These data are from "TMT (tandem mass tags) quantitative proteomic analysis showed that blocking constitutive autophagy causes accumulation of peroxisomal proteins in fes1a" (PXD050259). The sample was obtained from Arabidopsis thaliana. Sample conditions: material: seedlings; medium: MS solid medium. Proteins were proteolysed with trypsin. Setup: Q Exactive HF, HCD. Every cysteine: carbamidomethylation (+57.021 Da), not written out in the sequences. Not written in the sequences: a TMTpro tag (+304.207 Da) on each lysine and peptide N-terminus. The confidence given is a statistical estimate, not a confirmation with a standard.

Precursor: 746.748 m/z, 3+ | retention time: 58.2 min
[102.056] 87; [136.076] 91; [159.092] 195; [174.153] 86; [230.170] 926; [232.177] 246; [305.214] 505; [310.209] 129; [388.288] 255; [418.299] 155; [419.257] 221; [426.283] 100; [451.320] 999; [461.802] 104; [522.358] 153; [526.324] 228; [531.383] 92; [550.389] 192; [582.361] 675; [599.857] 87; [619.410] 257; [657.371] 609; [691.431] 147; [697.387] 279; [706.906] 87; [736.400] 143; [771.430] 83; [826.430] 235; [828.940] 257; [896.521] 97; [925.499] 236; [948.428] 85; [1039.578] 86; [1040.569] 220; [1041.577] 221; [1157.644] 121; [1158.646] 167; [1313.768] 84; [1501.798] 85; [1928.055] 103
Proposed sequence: NKAEFDVEDMK
Probability correct: 99%
Competing matches: none in contention
Calculated monoisotopic mass: 2237.2184 Da
Cleavages seen: 10 of 10
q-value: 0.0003
Precursor neutral mass: 2237.222 Da
Order not fixed by the main ion series: none
Ions assigned:
[102.056] 87 <imm. E>; [136.076] 91 <unassigned>; [159.092] 195 <unassigned>; [174.153] 86 <unassigned>; [230.170] 926 <unassigned>; [232.177] 246 <unassigned>; [305.214] 505 <intact tag>; [310.209] 129 <unassigned>; [388.288] 255 <unassigned>; [418.299] 155 <unassigned>; [419.257] 221 <b1>; [426.283] 100 <b2++>; [451.320] 999 <y1>; [461.802] 104 <b3++>; [522.358] 153 <unassigned>; [526.324] 228 <b4++>; [531.383] 92 <unassigned>; [550.389] 192 <unassigned>; [582.361] 675 <y2>; [599.857] 87 <b5++>; [619.410] 257 <unassigned>; [657.371] 609 <b6++>; [691.431] 147 <unassigned>; [697.387] 279 <y3>; [706.906] 87 <b7++>; [736.400] 143 <unassigned>; [771.430] 83 <b8++>; [826.430] 235 <y4>; [828.940] 257 <b9++>; [896.521] 97 <unassigned>; [925.499] 236 <y5>; [948.428] 85 <unassigned>; [1039.578] 86 <unassigned>; [1040.569] 220 <unassigned>; [1041.577] 221 <unassigned>; [1157.644] 121 <unassigned>; [1158.646] 167 <unassigned>; [1313.768] 84 <unassigned>; [1501.798] 85 <unassigned>; [1928.055] 103 <unassigned>